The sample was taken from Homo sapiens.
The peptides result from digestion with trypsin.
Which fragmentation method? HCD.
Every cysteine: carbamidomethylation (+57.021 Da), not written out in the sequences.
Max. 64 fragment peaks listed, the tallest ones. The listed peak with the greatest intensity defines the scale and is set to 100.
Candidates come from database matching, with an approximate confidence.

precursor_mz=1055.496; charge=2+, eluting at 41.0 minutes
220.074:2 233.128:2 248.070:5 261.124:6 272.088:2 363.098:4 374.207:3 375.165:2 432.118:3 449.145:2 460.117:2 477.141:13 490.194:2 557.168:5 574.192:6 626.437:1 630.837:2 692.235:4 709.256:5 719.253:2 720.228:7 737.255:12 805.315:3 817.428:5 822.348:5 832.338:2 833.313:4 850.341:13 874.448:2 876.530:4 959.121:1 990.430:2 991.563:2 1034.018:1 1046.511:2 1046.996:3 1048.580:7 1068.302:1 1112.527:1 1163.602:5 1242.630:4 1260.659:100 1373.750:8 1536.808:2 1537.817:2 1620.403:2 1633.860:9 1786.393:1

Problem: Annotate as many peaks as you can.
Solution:
- 626.437: y5
- 876.530: y7 +YS
- 991.563: y8 +D
- 1048.580: y9 +G
- 1163.602: y10 +N[+0.9840]
- 1260.659: y11 +P
- 630.837: y11++
- 1373.750: y12 +I
- 1536.808: y13 +Y
- 1633.860: y14 +P
- 817.428: y14++
- 874.448: y15++ +N
- 248.070: b2 +SC
- 363.098: b3 +D
- 477.141: b4 +N
- 574.192: b5 +P
- 737.255: b6 +Y
- 850.341: b7 +I
- 460.117: b4-NH3
- 557.168: b5-NH3
- 719.253: b6-H2O
- 720.228: b6-NH3
- 832.338: b7-H2O
- 833.313: b7-NH3
- 220.074: a2
- 449.145: a4
- 822.348: a7
- 1046.996: p-NH3++
- 233.128: int. PY-CO
- 261.124: int. PY
- 374.207: int. PYI
- 375.165: int. NPY
- 490.194: int. DNPY
- 1537.817: y13 iso1

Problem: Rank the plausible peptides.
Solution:
#1 SCDNPYIPN[+0.9840]GDYSPLRIK [very strong, 99%]

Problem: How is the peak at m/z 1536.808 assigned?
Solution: mz=1536.808; ion=y13; description=the last 13 residues (YIPNGDYSPLRIK), charge 1+

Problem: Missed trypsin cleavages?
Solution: Yes; the enzyme missed 1, after R16.